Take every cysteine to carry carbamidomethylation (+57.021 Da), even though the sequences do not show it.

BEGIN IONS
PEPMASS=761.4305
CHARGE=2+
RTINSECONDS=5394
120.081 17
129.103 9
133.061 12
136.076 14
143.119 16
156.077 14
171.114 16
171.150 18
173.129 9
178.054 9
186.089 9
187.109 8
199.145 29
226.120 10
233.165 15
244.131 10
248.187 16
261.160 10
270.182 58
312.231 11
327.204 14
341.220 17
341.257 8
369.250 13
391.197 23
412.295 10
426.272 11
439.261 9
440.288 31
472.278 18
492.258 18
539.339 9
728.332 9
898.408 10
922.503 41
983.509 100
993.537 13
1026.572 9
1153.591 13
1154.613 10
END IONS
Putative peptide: VVAVGLPPDTTPVEK
ID confidence: very likely, 90%
Alternatives: nothing close
Modifications: none; Molecular formula: C69H116N16O22; Calculated mass: 1520.8450 Da; Share of listed intensity explained: 45%; Bond coverage: 6 of 14; Neutral mass: 1520.846 Da; Residues the ladder does not order: P7-T11, P12-K15
Matched peaks:
- 129.103: y1-H2O
- 171.150: a2
- 199.145: b2
- 270.182: b3
- 327.204: int. VAVG
- 341.220: int. AVGL
- 341.257: a4
- 369.250: b4
- 426.272: b5
- 472.278: y4
- 492.258: y9 2+
- 983.509: y9

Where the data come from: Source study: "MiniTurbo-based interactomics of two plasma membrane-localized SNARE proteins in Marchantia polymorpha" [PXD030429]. organism=Marchantia polymorpha. The protease used was trypsin. The spectra come from Q Exactive, and fragmentation was by HCD.